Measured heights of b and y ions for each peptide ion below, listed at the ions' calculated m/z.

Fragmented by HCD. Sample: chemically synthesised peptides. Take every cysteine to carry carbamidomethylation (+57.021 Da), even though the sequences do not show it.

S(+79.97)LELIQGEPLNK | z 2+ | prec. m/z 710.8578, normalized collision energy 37
• m/z 1011.5833: 16.0 <y9>
• m/z 898.4993: 24.0 <y8>
• m/z 785.4152: 21.0 <y7>
• m/z 657.3566: 29.0 <y6>
• m/z 523.2164: 6.0 <b4>
• m/z 471.2926: 100.0 <y4>
• m/z 410.1323: 47.0 <b3>
• m/z 374.2398: 5.0 <y3>
• m/z 281.0897: 25.0 <b2>
• m/z 261.1557: 33.0 <y2>
• m/z 147.1128: 22.0 <y1>

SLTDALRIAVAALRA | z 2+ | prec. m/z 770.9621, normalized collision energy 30
• m/z 1295.7682: 2.0 <b13>
• m/z 1182.6841: 4.0 <b12>
• m/z 1111.6470: 3.0 <b11>
• m/z 1040.6099: 3.0 <b10>
• m/z 941.5414: 2.0 <b9>
• m/z 784.5040: 9.0 <y8>
• m/z 757.4203: 3.0 <b7>
• m/z 726.4383: 21.0 <b14++>
• m/z 671.4199: 7.0 <y7>
• m/z 600.3828: 3.0 <y6>
• m/z 591.8457: 2.0 <b12++>
• m/z 556.3271: 4.0 <b11++>
• m/z 527.3482: 100.0 <y10++>
• m/z 520.8086: 2.0 <b10++>
• m/z 501.3144: 3.0 <y5>
• m/z 488.2351: 2.0 <b5>
• m/z 470.8062: 2.0 <y9++>
• m/z 430.2773: 2.0 <y4>
• m/z 359.2401: 1.0 <y3>
• m/z 246.1561: 2.0 <y2>

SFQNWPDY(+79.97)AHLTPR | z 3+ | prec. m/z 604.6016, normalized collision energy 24
• m/z 1149.5089: 8.0 <y9>
• m/z 789.3484: 5.0 <y12++>
• m/z 725.3192: 21.0 <y11++>
• m/z 668.2977: 29.0 <y10++>
• m/z 663.2885: 7.0 <b5>
• m/z 623.3624: 2.0 <y5>
• m/z 575.2581: 100.0 <y9++>
• m/z 526.7317: 3.0 <y8++>
• m/z 486.3035: 3.0 <y4>
• m/z 477.2092: 6.0 <b4>
• m/z 469.2182: 2.0 <y7++>
• m/z 373.2194: 4.0 <y3>
• m/z 363.1663: 5.0 <b3>
• m/z 272.1717: 4.0 <y2>
• m/z 235.1077: 10.0 <b2>

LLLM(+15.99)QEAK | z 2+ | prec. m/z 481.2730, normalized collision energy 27
• m/z 848.4546: 22.0 <y7>
• m/z 744.3961: 1.0 <b6>
• m/z 735.3705: 100.0 <y6>
• m/z 622.2865: 26.0 <y5>
• m/z 487.2949: 1.0 <b4>
• m/z 475.2511: 7.0 <y4>
• m/z 424.7310: 13.0 <y7++>
• m/z 368.1889: 21.0 <y6++>
• m/z 347.1925: 2.0 <y3>
• m/z 340.2595: 3.0 <b3>
• m/z 227.1754: 36.0 <b2>
• m/z 218.1499: 7.0 <y2>
• m/z 147.1128: 4.0 <y1>

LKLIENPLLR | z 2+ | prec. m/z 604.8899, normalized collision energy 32
• m/z 1095.6885: 4.0 <y9>
• m/z 967.5935: 13.0 <y8>
• m/z 854.5094: 100.0 <y7>
• m/z 741.4254: 67.0 <y6>
• m/z 548.3478: 17.0 <y9++>
• m/z 498.3398: 22.0 <y4>
• m/z 484.3004: 11.0 <y8++>
• m/z 427.7584: 21.0 <y7++>
• m/z 371.2163: 4.0 <y6++>
• m/z 356.2236: 18.0 <b6++>
• m/z 175.1190: 10.0 <y1>

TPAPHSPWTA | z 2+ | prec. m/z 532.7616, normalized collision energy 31
• m/z 874.4206: 67.0 <b8>
• m/z 866.4155: 16.0 <y8>
• m/z 795.3784: 23.0 <y7>
• m/z 698.3256: 12.0 <y6>
• m/z 688.3413: 17.0 <b7>
• m/z 591.2885: 46.0 <b6>
• m/z 561.2667: 12.0 <y5>
• m/z 504.2565: 20.0 <b5>
• m/z 488.2378: 30.0 <b9++>
• m/z 482.2378: 28.0 <y9++>
• m/z 474.2347: 27.0 <y4>
• m/z 437.7140: 47.0 <b8++>
• m/z 270.1448: 27.0 <b3>
• m/z 199.1077: 43.0 <b2>
• m/z 191.1026: 100.0 <y2>

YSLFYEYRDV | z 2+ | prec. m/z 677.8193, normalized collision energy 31
• m/z 1191.5681: 23.0 <y9>
• m/z 1104.5360: 34.0 <y8>
• m/z 991.4520: 81.0 <y7>
• m/z 844.3835: 100.0 <y6>
• m/z 681.3203: 41.0 <y5>
• m/z 552.2776: 33.0 <y4>
• m/z 511.2551: 4.0 <b4>
• m/z 496.2296: 3.0 <y7++>
• m/z 422.6954: 3.0 <y6++>
• m/z 389.2143: 6.0 <y3>
• m/z 364.1867: 10.0 <b3>
• m/z 251.1026: 32.0 <b2>

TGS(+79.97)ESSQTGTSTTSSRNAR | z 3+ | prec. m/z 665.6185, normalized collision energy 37
• m/z 835.3904: 18.0 <y16++>
• m/z 770.8691: 100.0 <y15++>
• m/z 727.3531: 82.0 <y14++>
• m/z 683.8371: 36.0 <y13++>
• m/z 619.8078: 76.0 <y12++>
• m/z 569.2840: 54.0 <y11++>
• m/z 540.7733: 9.0 <y10++>
• m/z 490.2494: 6.0 <y9++>
• m/z 360.1990: 4.0 <y3>
• m/z 175.1190: 8.0 <y1>
• m/z 159.0764: 12.0 <b2>

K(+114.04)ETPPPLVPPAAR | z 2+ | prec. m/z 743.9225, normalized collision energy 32
• m/z 1244.6997: 4.0 <y12>
• m/z 1115.6571: 31.0 <y11>
• m/z 1014.6095: 100.0 <y10>
• m/z 976.5462: 10.0 <b8>
• m/z 917.5567: 40.0 <y9>
• m/z 820.5040: 26.0 <y8>
• m/z 723.4512: 3.0 <y7>
• m/z 667.3409: 2.0 <b5>
• m/z 610.3671: 6.0 <y6>
• m/z 558.3322: 3.0 <y11++>
• m/z 511.2987: 75.0 <y5>
• m/z 507.8084: 52.0 <y10++>
• m/z 473.2354: 34.0 <b3>
• m/z 459.2820: 37.0 <y9++>
• m/z 414.2459: 2.0 <y4>
• m/z 410.7556: 6.0 <y8++>
• m/z 372.1878: 17.0 <b2>
• m/z 175.1190: 4.0 <y1>

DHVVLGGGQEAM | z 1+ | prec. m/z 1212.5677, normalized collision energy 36
• m/z 1063.5167: 4.0 <b11>
• m/z 992.4796: 5.0 <b10>
• m/z 863.4370: 4.0 <b9>
• m/z 861.4135: 1.0 <y9>
• m/z 762.3451: 4.0 <y8>
• m/z 735.3784: 4.0 <b8>
• m/z 678.3569: 4.0 <b7>
• m/z 649.2610: 2.0 <y7>
• m/z 621.3355: 7.0 <b6>
• m/z 564.3140: 18.0 <b5>
• m/z 451.2299: 59.0 <b4>
• m/z 352.1616: 100.0 <b3>
• m/z 253.0931: 65.0 <b2>

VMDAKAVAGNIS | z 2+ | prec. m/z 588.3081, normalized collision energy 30
• m/z 1076.5405: 5.0 <y11>
• m/z 957.4822: 100.0 <b10>
• m/z 945.5000: 26.0 <y10>
• m/z 843.4393: 25.0 <b9>
• m/z 830.4730: 7.0 <y9>
• m/z 786.4178: 19.0 <b8>
• m/z 715.3807: 25.0 <b7>
• m/z 616.3123: 17.0 <b6>
• m/z 560.3038: 4.0 <y6>
• m/z 545.2752: 6.0 <b5>
• m/z 535.7868: 9.0 <b11++>
• m/z 479.2448: 19.0 <b10++>
• m/z 461.2354: 5.0 <y5>
• m/z 417.1802: 9.0 <b4>
• m/z 346.1431: 14.0 <b3>
• m/z 231.1162: 32.0 <b2>
• m/z 219.1339: 26.0 <y2>
• m/z 106.0499: 16.0 <y1>